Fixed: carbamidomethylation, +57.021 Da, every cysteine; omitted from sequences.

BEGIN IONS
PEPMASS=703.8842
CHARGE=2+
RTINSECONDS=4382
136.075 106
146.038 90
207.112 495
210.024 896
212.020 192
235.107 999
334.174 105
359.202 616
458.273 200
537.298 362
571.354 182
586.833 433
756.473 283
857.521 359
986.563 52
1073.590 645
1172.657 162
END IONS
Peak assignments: 359.202: y3; 458.273: y4; 571.354: y5; 756.473: y7; 857.521: y8; 986.563: y9; 1073.590: y10; 537.298: y10(2+); 1172.657: y11; 586.833: y11(2+); 235.107: b2; 334.174: b3; 207.112: a2; 136.075: immonium Y
Assignment: AYVSETGKIVPSR, probability 0.99
Calculated mass: 1405.7565 Da
Error: -1.9 ppm
Explained intensity: 81%
Cleavages seen: 8 of 12
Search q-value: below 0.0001
From protein: Small ribosomal subunit protein bS18 (rpsR, Q88DE9)
Precursor neutral mass: 1405.754 Da
Residues the ladder does not order: A1-Y2, G7-K8, P11-R13

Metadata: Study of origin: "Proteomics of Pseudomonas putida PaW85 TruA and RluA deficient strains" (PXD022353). The material is from Pseudomonas putida KT2440. The sample: strain: PaW85 (KT2440 isogenic); material: whole cells; genotype: rluA deletion; medium: M9 glucose + casamino acids; time: mid-log phase. Proteolysis was carried out with trypsin. What were the spectra measured on? LTQ Orbitrap XL.